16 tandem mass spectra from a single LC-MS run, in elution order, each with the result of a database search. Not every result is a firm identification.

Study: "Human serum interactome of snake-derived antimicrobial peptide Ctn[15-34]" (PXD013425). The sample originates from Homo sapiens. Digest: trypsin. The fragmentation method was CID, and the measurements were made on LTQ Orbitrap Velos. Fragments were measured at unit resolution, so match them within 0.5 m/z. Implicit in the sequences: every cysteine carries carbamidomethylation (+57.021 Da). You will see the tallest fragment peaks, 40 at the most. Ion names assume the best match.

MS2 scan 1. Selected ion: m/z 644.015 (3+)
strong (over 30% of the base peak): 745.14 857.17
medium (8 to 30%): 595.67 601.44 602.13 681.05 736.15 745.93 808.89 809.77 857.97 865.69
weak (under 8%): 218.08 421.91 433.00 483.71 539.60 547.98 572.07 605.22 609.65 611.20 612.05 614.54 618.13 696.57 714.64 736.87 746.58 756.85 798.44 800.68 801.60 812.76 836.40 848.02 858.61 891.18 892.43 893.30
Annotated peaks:
  218.08 y2+
  547.98 y9++
  595.67 b16+++
  696.57 y12++
  736.15 y6+ or y13-H2O++
  745.14 y13++
  808.89 y14++
  836.40 b8+
  857.17 b15++
  865.69 y15++
  892.43 b16++
Proposed peptide: VTIKPAPETEKRPQDAK, carrying a sodium ion in place of a proton (+21.982 Da) at an undetermined site
Chance of being right: 90%
Source protein: Complement C3 (C3, P01024)
Location: 1365-1381

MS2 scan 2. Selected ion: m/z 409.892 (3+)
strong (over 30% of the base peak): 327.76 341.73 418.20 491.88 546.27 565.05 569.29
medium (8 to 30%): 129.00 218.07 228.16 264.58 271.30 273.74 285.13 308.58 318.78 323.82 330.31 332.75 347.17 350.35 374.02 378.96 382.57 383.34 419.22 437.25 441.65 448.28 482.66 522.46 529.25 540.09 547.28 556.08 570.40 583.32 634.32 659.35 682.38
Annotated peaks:
  218.07 y2+
  228.16 b2+
  273.74 y5++
  285.13 b5++
  330.31 y6++
  332.75 b6-H2O++
  341.73 b6++
  347.17 y3+
  418.20 y4+
  419.22 y4+ iso1
  491.88 y9-H2O++
  529.25 y5-NH3+
  546.27 y5+
  547.28 y5+ iso1
  565.05 y10++
  569.29 b5+
  570.40 b5+ iso1
  659.35 y6+
  682.38 b6+
Proposed peptide: VKS(+27.99)PELQAEAK
Chance of being right: 90%
PTMs: formylation on S3
Source protein: Apolipoprotein A-II (APOA2, P02652)
Location: 52-62
Order not shown by the fragments: S3-E5, A10-K11

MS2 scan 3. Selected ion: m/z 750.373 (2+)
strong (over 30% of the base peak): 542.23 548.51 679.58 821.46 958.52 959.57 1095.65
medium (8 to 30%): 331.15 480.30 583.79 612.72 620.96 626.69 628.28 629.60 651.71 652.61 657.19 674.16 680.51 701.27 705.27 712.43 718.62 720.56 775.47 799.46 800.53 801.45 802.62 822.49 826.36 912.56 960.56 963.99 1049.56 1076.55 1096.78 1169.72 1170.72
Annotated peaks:
  331.15 y3+
  542.23 b5+
  548.51 y9++
  674.16 y6+
  679.58 y11++
  821.46 y7+
  822.49 y7+ iso1
  826.36 b7+
  958.52 y8+
  959.57 y8+ iso1
  1095.65 y9+
  1096.78 y9+ iso1
  1169.72 b10+
Proposed peptide: AAVYHHFIS(+27.99)DGVR
Chance of being right: 85%
Other possibilities: none of these (15%)
PTMs: formylation on S9
Source protein: Complement C3 (C3, P01024)
Location: 914-926
Order not shown by the fragments: V3-Y4, I8-D10, G11-R13

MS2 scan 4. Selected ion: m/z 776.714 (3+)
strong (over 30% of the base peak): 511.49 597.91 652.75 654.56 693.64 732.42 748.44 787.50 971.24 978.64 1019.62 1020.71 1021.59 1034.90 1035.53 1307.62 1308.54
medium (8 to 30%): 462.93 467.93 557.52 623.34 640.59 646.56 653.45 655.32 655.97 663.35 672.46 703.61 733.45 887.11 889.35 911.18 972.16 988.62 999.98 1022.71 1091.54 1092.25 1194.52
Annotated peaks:
  511.49 y9++
  557.52 y5+
  597.91 b9++
  652.75 b16+++
  654.56 b10++
  672.46 y6+
  693.64 y17+++
  787.50 y7+
  889.35 y15++
  971.24 y16++
  978.64 b16++
  1021.59 y9+
  1022.71 y9+ iso1
  1034.90 b17++
  1091.54 b18++
  1194.52 b9+
  1307.62 b10+
  1308.54 b10+ iso1
Proposed peptide: YSHYNERDEIPHN(+0.98)DIALLK
Chance of being right: 98%
PTMs: deamidation on N13
Source protein: Factor VII-activating protease (HABP2, Q14520)
Location: 398-416
Order not shown by the fragments: Y1-S2, N5-E9, P11-H12, I15-A16

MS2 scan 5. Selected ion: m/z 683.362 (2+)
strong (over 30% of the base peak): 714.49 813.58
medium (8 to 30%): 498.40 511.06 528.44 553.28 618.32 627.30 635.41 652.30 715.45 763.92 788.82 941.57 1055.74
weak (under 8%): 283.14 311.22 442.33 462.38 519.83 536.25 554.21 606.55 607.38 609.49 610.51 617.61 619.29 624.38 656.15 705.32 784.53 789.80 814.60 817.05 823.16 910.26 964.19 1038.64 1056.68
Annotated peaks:
  283.14 a2+
  311.22 b2+
  498.40 y4+
  528.44 y9++
  536.25 b4-NH3+
  553.28 b4+
  554.21 b4+ iso1
  609.49 y5-H2O+
  624.38 a5+
  627.30 y5+
  635.41 b5-NH3+
  652.30 b5+
  714.49 y6+
  715.45 y6+ iso1
  813.58 y7+
  814.60 y7+ iso1
  941.57 y8+
  1038.64 y9-NH3+
  1055.74 y9+
  1056.68 y9+ iso1
Proposed peptide: FYNQVST(+27.99)PLLR
Chance of being right: 80%
Other possibilities: FYNQVS(+27.99)TPLLR (10%)
Source protein: Inter-alpha-trypsin inhibitor heavy chain H2 (ITIH2, P19823)
Location: 489-499

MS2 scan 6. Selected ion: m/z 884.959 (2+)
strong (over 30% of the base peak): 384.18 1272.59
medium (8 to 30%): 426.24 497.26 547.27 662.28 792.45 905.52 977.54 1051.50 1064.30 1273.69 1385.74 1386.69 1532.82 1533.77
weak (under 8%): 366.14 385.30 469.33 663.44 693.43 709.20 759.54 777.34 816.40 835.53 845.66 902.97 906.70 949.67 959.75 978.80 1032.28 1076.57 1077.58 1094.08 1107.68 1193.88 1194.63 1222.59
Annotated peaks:
  366.14 b3-H2O+
  384.18 b3+
  385.30 b3+ iso1
  469.33 a4+
  497.26 b4+
  547.27 y5+
  662.28 y6+
  663.44 y6+ iso1
  693.43 b6+
  777.34 y7+
  792.45 b7+
  835.53 y15++
  905.52 b8+
  906.70 b8+ iso1
  977.54 y9+
  1076.57 y10+
  1077.58 y10+ iso1
  1107.68 b10+
  1194.63 a11+
  1222.59 b11+
  1272.59 y12+
  1273.69 y12+ iso1
  1385.74 y13+
  1386.69 y13+ iso1
  1532.82 y14+
  1533.77 y14+ iso1
Proposed peptide: VHFLPVVISDN(+0.98)GMPSR
Chance of being right: 99%
PTMs: deamidation on N11
Source protein: Cadherin-5 (CDH5, P33151)
Location: 550-565
Order not shown by the fragments: P5-V6, G12-R16

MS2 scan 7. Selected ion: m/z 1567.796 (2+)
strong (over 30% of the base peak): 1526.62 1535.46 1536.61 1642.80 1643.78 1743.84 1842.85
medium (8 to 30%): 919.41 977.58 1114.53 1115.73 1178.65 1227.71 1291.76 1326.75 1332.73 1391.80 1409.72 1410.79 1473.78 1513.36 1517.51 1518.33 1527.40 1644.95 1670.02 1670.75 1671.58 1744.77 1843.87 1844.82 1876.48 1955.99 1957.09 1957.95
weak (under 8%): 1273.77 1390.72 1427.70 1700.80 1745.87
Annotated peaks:
  919.41 y8+
  1114.53 y10-NH3+
  1115.73 y20++
  1178.65 b10+
  1291.76 b11+
  1390.72 b12+
  1473.78 b13-H2O+
  1642.80 y15+
  1643.78 y15+ iso1
  1743.84 y16+
  1744.77 y16+ iso1
  1842.85 y17+
  1843.87 y17+ iso1
  1955.99 y18+
  1957.09 y18+ iso1
Proposed peptide: SILQM(+15.99)SLDHHIVTPLTSLVIENEAGDER via the M+1 peak
Chance of being right: 90%
PTMs: oxidation on M5
Source protein: Inter-alpha-trypsin inhibitor heavy chain H2 (ITIH2, P19823)
Location: 611-638
Order not shown by the fragments: S1-D8, P14-I20, E21-R28

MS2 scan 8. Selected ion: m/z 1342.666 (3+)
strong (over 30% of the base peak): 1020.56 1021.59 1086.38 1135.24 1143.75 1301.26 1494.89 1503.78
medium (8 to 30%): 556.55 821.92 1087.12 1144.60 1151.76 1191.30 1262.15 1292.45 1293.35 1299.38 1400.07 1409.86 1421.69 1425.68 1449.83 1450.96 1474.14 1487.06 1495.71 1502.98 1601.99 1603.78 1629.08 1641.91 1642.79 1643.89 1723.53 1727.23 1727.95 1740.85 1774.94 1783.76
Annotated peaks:
  821.92 y14++ or b22-H2O+++
  1020.56 y8+
  1021.59 y8+ iso1
  1086.38 y18++
  1143.75 y19++
  1301.26 y22++
  1425.68 b13+
  1449.83 y25-H2O++
  1494.89 b27-H2O++
  1503.78 b27++
  1642.79 y14+
  1643.89 y14+ iso1
  1727.23 y30++
  1740.85 b16+
  1774.94 y31-H2O++
  1783.76 y31++
Proposed peptide: QLFALYSGN(+0.98)DVTDISDDRFPKPPEIAN(+0.98)GYVEHLFR
Chance of being right: 35%
Other possibilities: QLFALYSGNDVTDISDDRFPKPPEIAN(+0.98)GYVEHLFR via the M+1 peak (35%); none of these (30%)

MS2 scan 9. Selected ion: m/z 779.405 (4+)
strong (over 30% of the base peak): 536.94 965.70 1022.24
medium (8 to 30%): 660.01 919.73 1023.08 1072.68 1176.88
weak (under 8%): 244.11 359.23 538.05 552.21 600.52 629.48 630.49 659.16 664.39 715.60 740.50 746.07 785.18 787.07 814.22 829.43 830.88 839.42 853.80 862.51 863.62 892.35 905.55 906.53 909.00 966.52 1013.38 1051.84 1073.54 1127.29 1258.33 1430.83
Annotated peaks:
  359.23 y3+
  536.94 y9++
  600.52 y5+
  787.07 b13++
  862.51 y7+
  863.62 y7+ iso1
  909.00 b15++
  919.73 b23+++
  965.70 b16++
  1022.24 b17++
  1072.68 y9+
  1073.54 y9+ iso1
  1127.29 b19++
  1176.88 b20++
  1258.33 b21++
Proposed peptide: FRVVSMDENFHPLN(+0.98)ELIPLVYIQDPK
Chance of being right: 20%
Other possibilities: FRVVSMDEN(+0.98)FHPLNELIPLVYIQDPK (15%); none of these (65%)

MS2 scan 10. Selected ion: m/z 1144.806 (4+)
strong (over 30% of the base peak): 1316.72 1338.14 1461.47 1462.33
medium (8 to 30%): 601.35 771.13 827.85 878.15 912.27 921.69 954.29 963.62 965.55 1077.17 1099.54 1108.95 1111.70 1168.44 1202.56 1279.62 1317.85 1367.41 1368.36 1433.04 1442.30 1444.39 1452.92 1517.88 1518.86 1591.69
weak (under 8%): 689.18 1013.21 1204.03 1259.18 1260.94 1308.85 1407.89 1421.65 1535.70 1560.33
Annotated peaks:
  827.85 b15++
  878.15 y22+++
  965.55 b9+
  1099.54 y28+++
  1111.70 y18++
  1168.44 y19++ or b22-H2O++
  1204.03 b23-H2O++
  1259.18 y21-H2O++
  1279.62 b12+
  1316.72 y22++
  1338.14 y35+++
  1367.41 y23++
  1433.04 y24++
  1461.47 y25++
  1517.88 y26++ or b28-H2O++
  1591.69 y27++ or b29++
Proposed peptide: HLIVTPSGCGEQN(+0.98)M(+15.99)IGMTPTVIAVHYLDETEQWEKFGLEK via the M+1 peak
Chance of being right: 45%
Other possibilities: HLIVTPSGCGEQNM(+15.99)IGMTPTVIAVHYLDETEQWEKFGLEK via the M+2 peak (25%); HLIVTPSGCGEQ(+0.98)NM(+15.99)IGMTPTVIAVHYLDETEQWEKFGLEK via the M+1 peak (10%); none of these (20%)

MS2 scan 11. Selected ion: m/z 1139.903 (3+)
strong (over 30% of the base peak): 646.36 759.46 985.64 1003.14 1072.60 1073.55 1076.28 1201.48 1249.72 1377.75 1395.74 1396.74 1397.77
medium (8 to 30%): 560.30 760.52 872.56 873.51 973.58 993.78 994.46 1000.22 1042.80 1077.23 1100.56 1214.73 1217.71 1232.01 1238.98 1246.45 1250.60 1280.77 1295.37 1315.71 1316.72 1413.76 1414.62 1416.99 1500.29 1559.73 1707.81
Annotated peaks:
  646.36 y5+
  759.46 y6+
  760.52 y6+ iso1
  872.56 y7+
  973.58 b8-NH3+
  985.64 y8+
  1003.14 y17++
  1042.80 b17-H2O++
  1072.60 y9+
  1073.55 y9+ iso1
  1201.48 y10+
  1214.73 y20++
  1316.72 y11+
  1377.75 b23-H2O++
  1395.74 b11-H2O+
  1396.74 b11-NH3+
  1397.77 b11-NH3+ iso1
  1413.76 b11+
  1414.62 b11+ iso1
  1416.99 y23++
  1707.81 y14+
Proposed peptide: QKDVDKEFYLFPTVFDEN(+0.98)ESLLLEDNIR
Chance of being right: 50%
Other possibilities: QKDVDKEFYLFPTVFDENESLLLEDNIR via the M+1 peak (30%); none of these (20%)

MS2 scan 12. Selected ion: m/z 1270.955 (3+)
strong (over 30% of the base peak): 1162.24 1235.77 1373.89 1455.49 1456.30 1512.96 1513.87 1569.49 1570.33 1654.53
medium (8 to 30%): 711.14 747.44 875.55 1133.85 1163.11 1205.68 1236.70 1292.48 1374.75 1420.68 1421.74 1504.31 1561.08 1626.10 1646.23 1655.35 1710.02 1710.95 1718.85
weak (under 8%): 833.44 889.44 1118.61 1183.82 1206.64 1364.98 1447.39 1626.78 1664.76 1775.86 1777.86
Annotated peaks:
  711.14 y12++
  747.44 y6+
  875.55 y7+
  889.44 y15++
  1118.61 y9+
  1133.85 y20++
  1162.24 y21++
  1205.68 y10+
  1206.64 y10+ iso1
  1235.77 y22++
  1292.48 y23++
  1364.98 y24-H2O++
  1373.89 y24++
  1420.68 y12+
  1421.74 y12+ iso1
  1664.76 y14+
  1777.86 y15+
Proposed peptide: VYLQGLIDCYLFGNSSTVLEDSKSNEKAEEWGR via the M+3 peak
Chance of being right: 85%
Other possibilities: none of these (15%)
PTMs: only the fixed ones
Source protein: Serum amyloid A-4 protein (SAA4, P35542)
Location: 81-113
Order not shown by the fragments: V1-C9, N14-V18, E20-D21, S22-K23, N25-E26, A28-R33

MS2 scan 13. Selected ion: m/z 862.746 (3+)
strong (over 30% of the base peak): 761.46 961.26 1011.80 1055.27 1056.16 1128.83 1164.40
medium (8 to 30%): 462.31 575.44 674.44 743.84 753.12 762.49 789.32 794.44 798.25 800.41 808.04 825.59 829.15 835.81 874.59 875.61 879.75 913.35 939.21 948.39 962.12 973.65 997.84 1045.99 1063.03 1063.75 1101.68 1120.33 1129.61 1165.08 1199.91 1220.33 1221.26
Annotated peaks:
  462.31 y4+
  575.44 y5+
  674.44 y6+
  761.46 y7+
  762.49 y7+ iso1
  800.41 y14++
  829.15 y15++
  874.59 y8+
  875.61 y8+ iso1
  879.75 y16++
  961.26 y17++
  973.65 y9+
  1011.80 y18++
  1055.27 y19++
  1063.03 b20++
  1101.68 y10+
  1128.83 y20++
  1164.40 y21++
  1199.91 y22++
  1220.33 b23++
Proposed peptide: STAAM(+15.99)STYTGIFTDQVLSVLKGEE + a sodium ion in place of a proton (+21.982 Da) (site open)
Chance of being right: 90%
Source protein: Apolipoprotein C-II (APOC2, P02655)
Location: 78-101

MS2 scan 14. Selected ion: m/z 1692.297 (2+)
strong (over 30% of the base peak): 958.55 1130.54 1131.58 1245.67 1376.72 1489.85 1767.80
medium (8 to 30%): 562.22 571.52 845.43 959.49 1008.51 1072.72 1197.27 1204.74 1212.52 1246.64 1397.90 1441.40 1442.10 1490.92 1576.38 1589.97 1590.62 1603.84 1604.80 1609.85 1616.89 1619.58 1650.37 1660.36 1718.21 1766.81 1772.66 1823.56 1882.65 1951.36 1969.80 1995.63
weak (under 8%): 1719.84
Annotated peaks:
  562.22 y5+
  845.43 y8+
  958.55 y9+
  1072.72 b10+
  1130.54 y11+
  1131.58 y11+ iso1
  1212.52 y23++
  1245.67 y12+
  1246.64 y12+ iso1
  1376.72 y13+
  1397.90 y26++
  1441.40 y27++
  1489.85 y14+
  1589.97 y30++
  1603.84 y15+
  1604.80 y15+ iso1
  1616.89 b16+
  1766.81 y16+
  1767.80 y16+ iso1
Proposed peptide: M(+15.99)GPTVSPICLPGTSSDYNLMDGDLGLISGWGR via the M+1 peak
Chance of being right: 90%
PTMs: oxidation on M1
Source protein: Complement C1s subcomponent (C1S, P09871)
Location: 541-572
Order not shown by the fragments: M1-G2, P3-V5, P7-C9, P11-D16, G22-D23, G25-I27, S28-R32

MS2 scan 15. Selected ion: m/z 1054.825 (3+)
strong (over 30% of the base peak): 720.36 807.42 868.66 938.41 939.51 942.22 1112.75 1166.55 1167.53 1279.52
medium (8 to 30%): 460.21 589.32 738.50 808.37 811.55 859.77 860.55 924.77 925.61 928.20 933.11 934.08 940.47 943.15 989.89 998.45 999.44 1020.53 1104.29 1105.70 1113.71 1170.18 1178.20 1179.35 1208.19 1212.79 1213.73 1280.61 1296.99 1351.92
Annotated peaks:
  460.21 y4+
  589.32 y5+
  720.36 y6+
  738.50 b13++
  807.42 y7+
  808.37 y7+ iso1
  868.66 b15++
  938.41 y8+
  939.51 y8+ iso1
  942.22 b16++
  1020.53 y9-NH3+
  1104.29 b19-H2O++
  1166.55 y10+
  1167.53 y10+ iso1
  1208.19 y21++
  1279.52 y11+
  1280.61 y11+ iso1
Proposed peptide: FPLYNLGFGHN(+0.98)VDFNFLEVMSMENNGR
Chance of being right: 20%
Other possibilities: FPLYNLGFGHNVDFN(+0.98)FLEVMSMENNGR (10%); FPLYNLGFGHNVDFNFLEVMSMENNGR via the M+1 peak (5%); none of these (65%)

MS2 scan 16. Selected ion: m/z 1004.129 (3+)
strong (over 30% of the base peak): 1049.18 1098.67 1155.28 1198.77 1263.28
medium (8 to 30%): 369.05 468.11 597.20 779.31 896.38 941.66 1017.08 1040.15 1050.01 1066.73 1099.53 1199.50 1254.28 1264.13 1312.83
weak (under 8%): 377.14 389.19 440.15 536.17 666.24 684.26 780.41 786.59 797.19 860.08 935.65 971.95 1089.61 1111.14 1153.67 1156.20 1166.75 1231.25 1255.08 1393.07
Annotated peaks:
  369.05 b3-H2O+
  468.11 b4-H2O+
  536.17 y4+
  597.20 b5-H2O+
  684.26 b6-H2O+
  779.31 y6+
  780.41 y6+ iso1
  786.59 y13++
  860.08 y14++
  896.38 b8-H2O+
  941.66 y15++
  1040.15 y17-H2O++
  1049.18 y17++
  1089.61 y18-H2O++
  1098.67 y18++
  1155.28 y19++
  1198.77 y20++
  1254.28 y21-H2O++
  1263.28 y21++
  1312.83 y22++
  1393.07 y23++
Proposed peptide: EPCVESLVSQYFQTVT(+27.99)DYGKDLM(+15.99)EK
Chance of being right: 40%
Other possibilities: EPCVESLVSQYFQT(+27.99)VTDYGKDLM(+15.99)EK (40%); none of these (20%)